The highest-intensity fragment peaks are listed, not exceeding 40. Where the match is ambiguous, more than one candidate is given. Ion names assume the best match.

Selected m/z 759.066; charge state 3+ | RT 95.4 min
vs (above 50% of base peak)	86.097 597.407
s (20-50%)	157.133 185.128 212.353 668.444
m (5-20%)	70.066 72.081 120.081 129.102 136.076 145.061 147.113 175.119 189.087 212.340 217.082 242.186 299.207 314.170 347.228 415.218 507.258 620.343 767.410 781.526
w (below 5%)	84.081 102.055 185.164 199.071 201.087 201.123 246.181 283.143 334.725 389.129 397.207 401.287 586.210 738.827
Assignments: y1+ at 175.119 | y3+ at 401.287 | y5+ at 597.407 | y5++ at 299.207 | y6+ at 668.444 | y6++ at 334.725 | y7+ at 781.526 | b2+ at 185.128 | b3+ at 314.170 | b4+ at 415.218 | b4-H2O+ at 397.207 | b14-H2O++ at 738.827 | a2+ at 157.133 | int. GS at 145.061 | int. AE at 201.087 | int. SL at 201.123 | immonium P at 70.066 | immonium V at 72.081 | immonium K-NH3 at 84.081 | immonium L/I at 86.097 | immonium E at 102.055 | immonium Y at 136.076
Peptide call: IAETLDKEGYDDGSLAPVLLR
Estimated probability: 90%
Modified residues: none; Elemental formula: C100H163N25O35; Backbone bonds with an ion: 8 of 20; Protein match: Cytochrome c peroxidase, mitochondrial (CCP1, Q6URB0); Location: 114-134; Measured neutral mass: 2274.176 Da; Order not fixed by the main ion series: I1-A2, L5-S14, P17-V18

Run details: Organism(s): Cryptococcus neoformans VNI. Experimental condition: strain: clinical isolate 2807 (VNI); material: cytoplasmic protein extract of yeast cells; medium: minimal medium. Enzyme: trypsin. Run on Q Exactive HF.